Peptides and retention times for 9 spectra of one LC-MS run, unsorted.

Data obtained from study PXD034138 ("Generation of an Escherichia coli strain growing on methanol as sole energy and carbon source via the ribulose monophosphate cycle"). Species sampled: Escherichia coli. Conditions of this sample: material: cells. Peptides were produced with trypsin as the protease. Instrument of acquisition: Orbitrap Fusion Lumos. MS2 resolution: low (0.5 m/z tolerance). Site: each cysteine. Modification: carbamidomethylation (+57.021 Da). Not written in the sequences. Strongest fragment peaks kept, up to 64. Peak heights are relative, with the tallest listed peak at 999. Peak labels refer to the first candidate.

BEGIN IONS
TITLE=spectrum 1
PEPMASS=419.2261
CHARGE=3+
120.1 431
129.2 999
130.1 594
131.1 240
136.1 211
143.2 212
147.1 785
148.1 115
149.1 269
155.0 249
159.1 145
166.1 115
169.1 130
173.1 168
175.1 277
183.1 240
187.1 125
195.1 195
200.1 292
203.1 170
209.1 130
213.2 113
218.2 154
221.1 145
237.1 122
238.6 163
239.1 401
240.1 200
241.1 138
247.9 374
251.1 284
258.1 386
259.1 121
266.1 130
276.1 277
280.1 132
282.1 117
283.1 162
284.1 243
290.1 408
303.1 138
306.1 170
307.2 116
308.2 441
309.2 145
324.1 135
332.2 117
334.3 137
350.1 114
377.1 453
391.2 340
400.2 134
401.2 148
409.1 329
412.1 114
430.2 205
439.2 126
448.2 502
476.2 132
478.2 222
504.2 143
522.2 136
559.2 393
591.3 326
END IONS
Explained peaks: 147.1 y1 +K, 276.1 y2 +E, 377.1 y3 +T, 448.2 y4 +A, 324.1 y6²⁺ +AQ, 308.2 b3 +GIH, 409.1 b4 +T, 522.2 b5 +L, 430.2 y4-H2O, 290.1 b3-H2O, 391.2 b4-H2O
Ranking:
#1 GIHTLSAQATEK	99%
Retention time: 28.6 min

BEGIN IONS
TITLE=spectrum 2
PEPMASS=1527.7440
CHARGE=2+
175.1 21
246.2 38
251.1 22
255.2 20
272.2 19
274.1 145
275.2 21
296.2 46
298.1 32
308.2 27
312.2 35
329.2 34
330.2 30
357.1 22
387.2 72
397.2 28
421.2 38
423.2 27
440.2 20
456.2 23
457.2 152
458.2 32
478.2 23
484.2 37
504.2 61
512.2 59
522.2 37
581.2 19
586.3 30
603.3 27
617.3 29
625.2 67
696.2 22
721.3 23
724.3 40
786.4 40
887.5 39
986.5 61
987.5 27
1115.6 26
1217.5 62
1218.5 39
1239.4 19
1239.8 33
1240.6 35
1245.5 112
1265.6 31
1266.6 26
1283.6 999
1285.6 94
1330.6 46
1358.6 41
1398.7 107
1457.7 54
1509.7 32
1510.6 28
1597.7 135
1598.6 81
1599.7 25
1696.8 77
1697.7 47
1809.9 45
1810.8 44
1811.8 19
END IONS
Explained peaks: 175.1 y1 +R, 272.2 y2 +P, 329.2 y3 +G, 457.2 y5 +GA, 586.3 y6 +E, 786.4 y8 +TV, 887.5 y9 +T, 986.5 y10 +V, 1115.6 y11 +E, 1283.6 y13 +PA, 1398.7 y14 +D, 1597.7 y16 +AQ, 1696.8 y17 +V, 1809.9 y18 +L, 274.1 b2 +IC, 387.2 b3 +L, 1245.5 b11, 1358.6 b12 +L, 1457.7 b13 +V, 255.2 y2-NH3, 312.2 y3-NH3, 440.2 y5-NH3, 1265.6 y13-H2O, 1509.7 y15-NH3, 617.3 b5-H2O, 246.2 a2, 1217.5 a11, 1330.6 a12, 458.2 y5+i, 987.5 y10+i, 1598.6 y16+i, 1697.7 y17+i, 1810.8 y18+i
Ranking:
#1 ICLFTVSDDGHLVAQDPAEVTTVEGAGPR	99%
Retention time: 124.6 min

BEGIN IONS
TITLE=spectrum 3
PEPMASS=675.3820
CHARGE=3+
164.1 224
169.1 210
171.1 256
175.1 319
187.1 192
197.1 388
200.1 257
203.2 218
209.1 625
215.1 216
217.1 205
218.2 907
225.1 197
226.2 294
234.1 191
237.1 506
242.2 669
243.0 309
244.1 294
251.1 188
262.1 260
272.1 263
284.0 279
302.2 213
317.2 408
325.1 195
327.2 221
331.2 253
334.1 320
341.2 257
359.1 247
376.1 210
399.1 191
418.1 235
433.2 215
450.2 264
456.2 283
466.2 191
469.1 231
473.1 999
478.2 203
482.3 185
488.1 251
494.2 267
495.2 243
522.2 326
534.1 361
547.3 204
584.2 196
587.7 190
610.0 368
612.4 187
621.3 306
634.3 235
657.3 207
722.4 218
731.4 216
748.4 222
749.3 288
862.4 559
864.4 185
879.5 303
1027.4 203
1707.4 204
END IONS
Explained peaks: 218.2 y2 +AK, 317.2 y3 +V, 209.1 y4²⁺ +V, 547.3 y5 +M, 359.1 y7²⁺ +GL, 242.2 b3 +AGI, 341.2 b4 +V, 478.2 b5 +H, 634.3 b6 +R, 862.4 b8 +LD, 200.1 y2-H2O
Ranking:
#1 AGIVHRLDKDTTGLMVVAK	99%
Retention time: 77.0 min

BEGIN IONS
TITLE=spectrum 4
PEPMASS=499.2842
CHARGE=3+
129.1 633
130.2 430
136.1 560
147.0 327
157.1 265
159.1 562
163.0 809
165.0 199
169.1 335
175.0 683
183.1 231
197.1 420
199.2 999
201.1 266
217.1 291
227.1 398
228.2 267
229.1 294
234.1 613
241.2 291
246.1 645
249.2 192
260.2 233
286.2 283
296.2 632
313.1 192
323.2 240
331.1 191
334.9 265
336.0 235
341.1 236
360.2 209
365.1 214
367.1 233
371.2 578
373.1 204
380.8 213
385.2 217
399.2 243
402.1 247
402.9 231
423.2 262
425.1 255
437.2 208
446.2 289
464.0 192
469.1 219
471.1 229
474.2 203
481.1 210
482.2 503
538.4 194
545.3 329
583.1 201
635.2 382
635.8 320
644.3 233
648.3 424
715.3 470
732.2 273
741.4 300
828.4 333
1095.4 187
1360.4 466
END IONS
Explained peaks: 175.0 y1 +R, 331.1 y2 +R, 732.2 y6, 367.1 y6²⁺, 423.2 y7²⁺ +I, 635.2 y10²⁺ +NFY, 227.1 b2 +LL, 341.1 b3 +N, 583.1 b10²⁺, 157.1 y1-H2O, 199.2 a2, 313.1 a3 or y2-H2O, 323.2 b3-H2O or y5²⁺, 136.1 immonium Y
Ranking:
#1 LLNFYISSNLRR	99%
Retention time: 106.4 min

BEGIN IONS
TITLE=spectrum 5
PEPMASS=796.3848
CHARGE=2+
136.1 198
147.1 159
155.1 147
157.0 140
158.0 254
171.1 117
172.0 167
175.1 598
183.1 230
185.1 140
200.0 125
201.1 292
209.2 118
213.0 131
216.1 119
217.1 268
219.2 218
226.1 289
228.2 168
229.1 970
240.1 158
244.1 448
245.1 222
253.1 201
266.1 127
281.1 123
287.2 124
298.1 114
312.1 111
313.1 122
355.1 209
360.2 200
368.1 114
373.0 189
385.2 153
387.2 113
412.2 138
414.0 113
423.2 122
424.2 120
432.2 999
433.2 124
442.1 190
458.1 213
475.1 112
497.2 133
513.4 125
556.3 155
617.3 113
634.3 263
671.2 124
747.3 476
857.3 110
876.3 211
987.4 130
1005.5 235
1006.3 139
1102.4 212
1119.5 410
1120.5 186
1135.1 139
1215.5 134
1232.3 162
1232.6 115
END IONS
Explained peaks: 175.1 y1 +R, 432.2 y3 +KE, 634.3 y5 +SD, 747.3 y6 +L, 876.3 y7 +E, 1005.5 y8 +E, 1119.5 y9 +N, 1232.6 y10 +L, 229.1 b2 +LD, 360.2 b3 +M, 157.0 y1-H2O, 158.0 y1-NH3, 1102.4 y9-NH3, 201.1 a2, 617.3 y5-NH3 or y10²⁺, 433.2 y3+i, 1006.3 y8+i, 1120.5 y9+i
Ranking:
#1 LDMLNEELSDKER	99%
Retention time: 76.2 min

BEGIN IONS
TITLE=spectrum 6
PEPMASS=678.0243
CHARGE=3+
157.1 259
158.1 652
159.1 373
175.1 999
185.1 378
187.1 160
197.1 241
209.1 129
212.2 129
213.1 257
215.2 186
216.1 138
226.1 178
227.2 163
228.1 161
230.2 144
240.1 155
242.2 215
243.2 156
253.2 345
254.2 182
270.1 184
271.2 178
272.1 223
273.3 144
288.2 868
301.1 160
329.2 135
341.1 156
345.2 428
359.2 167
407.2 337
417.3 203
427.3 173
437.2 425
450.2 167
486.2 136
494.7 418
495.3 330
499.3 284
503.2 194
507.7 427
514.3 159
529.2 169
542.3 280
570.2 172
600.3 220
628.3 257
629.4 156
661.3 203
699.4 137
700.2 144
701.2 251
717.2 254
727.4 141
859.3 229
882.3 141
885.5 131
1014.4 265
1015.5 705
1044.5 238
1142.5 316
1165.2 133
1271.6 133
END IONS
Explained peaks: 175.1 y1 +R, 288.2 y2 +L, 417.3 y3 +E, 209.1 y3²⁺, 717.2 y5 +NW, 359.2 y5²⁺, 437.2 y6²⁺ +R, 494.7 y7²⁺ +D, 882.3 y15²⁺, 270.1 b2 +LR, 529.2 b5 +TGT, 628.3 b6 +V, 727.4 b7 +V, 1044.5 b10 +TTD, 157.1 y1-H2O, 158.1 y1-NH3, 700.2 y5-NH3, 253.2 b2-NH3, 242.2 a2, 600.3 a6, 699.4 a7 or y5-H2O, 159.1 immonium W
Ranking:
#1 LRTGTVVTTDDRNWELR	99%
Retention time: 74.7 min

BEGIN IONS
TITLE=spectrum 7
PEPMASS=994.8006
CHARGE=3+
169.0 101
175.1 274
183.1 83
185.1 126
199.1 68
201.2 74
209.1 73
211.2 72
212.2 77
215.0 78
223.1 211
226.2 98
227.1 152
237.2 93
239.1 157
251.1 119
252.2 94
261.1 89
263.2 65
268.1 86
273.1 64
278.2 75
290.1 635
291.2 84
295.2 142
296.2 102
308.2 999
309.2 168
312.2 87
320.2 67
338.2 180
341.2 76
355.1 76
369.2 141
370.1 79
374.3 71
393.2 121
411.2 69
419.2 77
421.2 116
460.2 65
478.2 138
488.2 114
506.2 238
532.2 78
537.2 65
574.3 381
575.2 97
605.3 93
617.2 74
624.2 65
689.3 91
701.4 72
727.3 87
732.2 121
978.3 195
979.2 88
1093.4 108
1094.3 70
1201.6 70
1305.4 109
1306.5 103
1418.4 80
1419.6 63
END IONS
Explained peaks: 175.1 y1 +R, 312.2 y2 +H, 411.2 y3 +V, 574.3 y4 +Y, 689.3 y5 +D, 978.3 y7 +CE, 1093.4 y8 +D, 1305.4 y10 +PD, 732.2 y17³⁺, 308.2 b3 +GLH, 421.2 b4 +I, 211.2 b4²⁺, 290.1 b3-H2O, 295.2 y2-NH3 or b6²⁺, 393.2 y3-H2O or a4, 575.2 y4+i, 979.2 y7+i, 1094.3 y8+i, 1306.5 y10+i
Ranking:
#1 GLHIPAVTHVFNYDLPDDCEDYVHR	99%
Retention time: 121.9 min

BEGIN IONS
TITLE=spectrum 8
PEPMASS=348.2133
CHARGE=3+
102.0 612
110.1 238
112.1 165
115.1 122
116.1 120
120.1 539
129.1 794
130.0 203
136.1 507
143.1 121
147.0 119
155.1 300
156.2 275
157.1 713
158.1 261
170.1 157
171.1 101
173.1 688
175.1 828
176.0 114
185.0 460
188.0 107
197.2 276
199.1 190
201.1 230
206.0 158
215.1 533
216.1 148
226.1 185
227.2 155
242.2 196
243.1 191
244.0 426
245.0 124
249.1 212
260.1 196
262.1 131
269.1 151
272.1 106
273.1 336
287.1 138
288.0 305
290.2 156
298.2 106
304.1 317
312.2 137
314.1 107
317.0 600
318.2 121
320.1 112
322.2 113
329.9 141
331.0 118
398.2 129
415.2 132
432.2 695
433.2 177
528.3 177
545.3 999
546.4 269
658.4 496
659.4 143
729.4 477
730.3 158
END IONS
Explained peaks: 175.1 y1 +R, 304.1 y2 +E, 432.2 y3 +K, 545.3 y4 +L, 273.1 y4²⁺, 658.4 y5 +L, 329.9 y5²⁺, 729.4 y6 +A, 244.0 y6³⁺, 201.1 b2 +AE, 314.1 b3 +L, 157.1 y1-H2O, 287.1 y2-NH3, 415.2 y3-NH3, 173.1 a2, 433.2 y3+i, 546.4 y4+i, 659.4 y5+i, 730.3 y6+i
Ranking:
#1 AELALLKER	99%
Retention time: 65.9 min

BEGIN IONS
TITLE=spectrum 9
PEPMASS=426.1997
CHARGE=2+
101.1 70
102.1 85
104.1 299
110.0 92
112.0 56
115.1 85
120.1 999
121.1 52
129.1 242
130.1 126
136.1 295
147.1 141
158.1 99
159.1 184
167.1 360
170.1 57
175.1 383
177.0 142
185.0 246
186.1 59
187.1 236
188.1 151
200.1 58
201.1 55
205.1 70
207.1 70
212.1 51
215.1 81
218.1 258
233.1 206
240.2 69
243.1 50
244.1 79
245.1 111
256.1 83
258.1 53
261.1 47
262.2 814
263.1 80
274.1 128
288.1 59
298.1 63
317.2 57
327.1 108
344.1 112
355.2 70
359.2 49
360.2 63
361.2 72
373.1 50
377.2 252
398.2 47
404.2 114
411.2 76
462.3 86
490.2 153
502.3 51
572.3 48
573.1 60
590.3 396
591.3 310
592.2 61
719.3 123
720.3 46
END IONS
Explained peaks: 175.1 y1 +R, 262.2 y2 +S, 377.2 y3 +D, 490.2 y4 +L, 591.3 y5 +T, 261.1 b2 +EM, 590.3 b5 +TLD, 158.1 y1-NH3, 245.1 y2-NH3, 359.2 y3-H2O, 360.2 y3-NH3, 243.1 b2-H2O, 344.1 b3-H2O, 572.3 b5-H2O, 102.1 a1, 233.1 a2, 104.1 immonium M, 592.2 y5+i
Ranking:
#1 EMTLDSR	99%
Retention time: 30.2 min